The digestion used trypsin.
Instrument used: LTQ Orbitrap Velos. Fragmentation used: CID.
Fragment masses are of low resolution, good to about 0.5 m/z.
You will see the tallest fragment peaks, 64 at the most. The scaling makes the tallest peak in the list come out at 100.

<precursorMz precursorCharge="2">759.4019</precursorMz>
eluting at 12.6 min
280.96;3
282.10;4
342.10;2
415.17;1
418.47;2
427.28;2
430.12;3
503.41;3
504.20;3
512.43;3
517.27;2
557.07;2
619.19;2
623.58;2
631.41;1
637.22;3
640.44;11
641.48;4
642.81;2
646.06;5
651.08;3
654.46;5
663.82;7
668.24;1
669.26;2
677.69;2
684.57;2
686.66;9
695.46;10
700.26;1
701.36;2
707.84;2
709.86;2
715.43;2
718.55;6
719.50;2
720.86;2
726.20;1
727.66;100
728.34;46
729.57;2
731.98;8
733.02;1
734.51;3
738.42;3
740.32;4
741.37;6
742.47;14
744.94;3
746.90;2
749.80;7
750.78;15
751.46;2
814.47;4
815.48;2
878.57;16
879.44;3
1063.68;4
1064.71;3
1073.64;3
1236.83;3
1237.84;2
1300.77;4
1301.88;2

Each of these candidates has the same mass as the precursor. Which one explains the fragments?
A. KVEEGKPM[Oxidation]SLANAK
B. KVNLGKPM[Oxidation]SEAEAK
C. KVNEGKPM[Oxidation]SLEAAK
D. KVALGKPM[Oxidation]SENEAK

Answer: B
Series b and y, matched ions: 7 for A, 12 for B, 7 for C and 6 for D.

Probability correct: 0.99
Peak assignments: 512.43 (b5+), 640.44 (b6+), 641.48 (b6+ 13C), 646.06 (y12++), 686.66 (b13++ or y13-H2O++), 695.46 (y13++), 750.78 (prec-H2O++), 878.57 (y8+), 879.44 (y8+ 13C), 1063.68 (y10+), 1064.71 (y10+ 13C), 1300.77 (b12+), 1301.88 (b12+ 13C)